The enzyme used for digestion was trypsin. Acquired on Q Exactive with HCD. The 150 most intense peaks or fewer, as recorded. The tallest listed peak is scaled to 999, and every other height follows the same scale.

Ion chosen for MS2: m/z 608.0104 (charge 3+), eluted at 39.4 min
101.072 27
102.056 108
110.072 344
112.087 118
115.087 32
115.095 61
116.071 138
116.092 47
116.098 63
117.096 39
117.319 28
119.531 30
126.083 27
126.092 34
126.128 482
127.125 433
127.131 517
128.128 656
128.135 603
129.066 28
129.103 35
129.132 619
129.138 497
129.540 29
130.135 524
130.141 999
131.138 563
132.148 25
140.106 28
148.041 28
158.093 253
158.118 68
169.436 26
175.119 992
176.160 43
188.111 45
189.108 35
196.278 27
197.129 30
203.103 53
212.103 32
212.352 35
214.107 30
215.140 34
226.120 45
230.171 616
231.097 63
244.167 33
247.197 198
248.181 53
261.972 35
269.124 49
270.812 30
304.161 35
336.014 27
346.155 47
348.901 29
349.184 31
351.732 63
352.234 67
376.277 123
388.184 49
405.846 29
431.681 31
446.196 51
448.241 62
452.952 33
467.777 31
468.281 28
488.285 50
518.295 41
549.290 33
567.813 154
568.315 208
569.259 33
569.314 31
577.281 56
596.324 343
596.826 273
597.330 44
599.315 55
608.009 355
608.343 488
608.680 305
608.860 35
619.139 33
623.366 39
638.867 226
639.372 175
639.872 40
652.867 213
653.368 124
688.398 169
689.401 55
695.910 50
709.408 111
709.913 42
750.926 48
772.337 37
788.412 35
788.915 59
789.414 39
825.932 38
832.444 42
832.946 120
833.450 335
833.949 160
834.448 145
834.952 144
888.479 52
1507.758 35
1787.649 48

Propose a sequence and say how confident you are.
(tmt)-W(diox)EK(tmt)AEGILTER, 0.90

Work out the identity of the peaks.
102.056	imm. E
112.087	imm. R-NH3
126.128	reporter
127.125	reporter
127.131	reporter
128.128	reporter
128.135	reporter
129.132	reporter
129.138	reporter
130.135	reporter
130.141	reporter
131.138	reporter
158.093	y1-NH3
175.119	y1
230.171	cleaved tag
304.161	y2
388.184	y3-NH3
448.241	b1
467.777	b3²⁺
468.281	b3²⁺ 13C
518.295	y4
549.290	a2
567.813	b5²⁺
568.315	b5²⁺ 13C
577.281	b2
596.324	b6²⁺
596.826	b6²⁺ 13C
597.330	b6²⁺ 13C2
608.009	p³⁺
608.343	p³⁺ 13C
608.680	p³⁺ 13C2
623.366	y9²⁺
652.867	b7²⁺
653.368	b7²⁺ 13C
688.398	y6
689.401	y6 13C
709.408	b8²⁺
709.913	b8²⁺ 13C
750.926	b9-H2O²⁺
888.479	y8

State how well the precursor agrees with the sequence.
Referenced to the computed m/z of 608.0085, the error is +3.0 ppm.

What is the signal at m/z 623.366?
m/z 623.366 is y9²⁺: the last 9 residues (KAEGILTER), charge 2+.

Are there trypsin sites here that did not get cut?
missed=1; after K3.